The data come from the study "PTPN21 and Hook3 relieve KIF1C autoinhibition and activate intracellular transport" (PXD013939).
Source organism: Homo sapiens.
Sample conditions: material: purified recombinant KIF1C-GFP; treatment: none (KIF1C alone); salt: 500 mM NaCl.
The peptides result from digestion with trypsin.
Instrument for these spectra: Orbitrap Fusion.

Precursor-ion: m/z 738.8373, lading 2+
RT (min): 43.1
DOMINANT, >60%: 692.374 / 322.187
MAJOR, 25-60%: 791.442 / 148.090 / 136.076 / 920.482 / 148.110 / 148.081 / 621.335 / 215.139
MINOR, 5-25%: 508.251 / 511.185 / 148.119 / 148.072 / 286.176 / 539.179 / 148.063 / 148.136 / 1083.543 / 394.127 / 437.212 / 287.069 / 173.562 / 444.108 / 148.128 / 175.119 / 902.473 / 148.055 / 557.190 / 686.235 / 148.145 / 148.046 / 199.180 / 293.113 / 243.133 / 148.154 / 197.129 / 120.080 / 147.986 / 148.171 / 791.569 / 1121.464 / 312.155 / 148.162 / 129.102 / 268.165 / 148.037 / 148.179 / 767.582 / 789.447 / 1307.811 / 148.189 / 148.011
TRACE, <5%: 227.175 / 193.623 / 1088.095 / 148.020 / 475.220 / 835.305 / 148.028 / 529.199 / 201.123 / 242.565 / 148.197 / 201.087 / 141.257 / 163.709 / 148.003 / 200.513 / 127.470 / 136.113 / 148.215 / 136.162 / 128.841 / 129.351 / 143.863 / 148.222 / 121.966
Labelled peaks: y1 +R at 175.119, y2 +F at 322.187, y3 +D at 437.212, y4 +A at 508.251, y5 +L at 621.335, y6 +A at 692.374, y7 +V at 791.442, y8 +E at 920.482, y9 +Y at 1083.543, b2 +EI at 243.133, b3 +C[Trioxidation] at 394.127, b4 +Y at 557.190, b5 +E at 686.235, y8-H2O at 902.473, b4-H2O at 539.179, a2 at 215.139, a4 at 529.199, internal-YE at 293.113, internal-C[Trioxidation]YE at 444.108, Imm-F at 120.080, Imm-Y at 136.076
Peptide candidates:
- EIC[Trioxidation]YEVALADFR (0.90)
Modified residues: trioxidation on C3; Formula: C64H97N15O23S; Matched intensity: 52%; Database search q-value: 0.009; From protein: Kinesin-like protein KIF1C (KIF1C, O43896); Residues: 754-765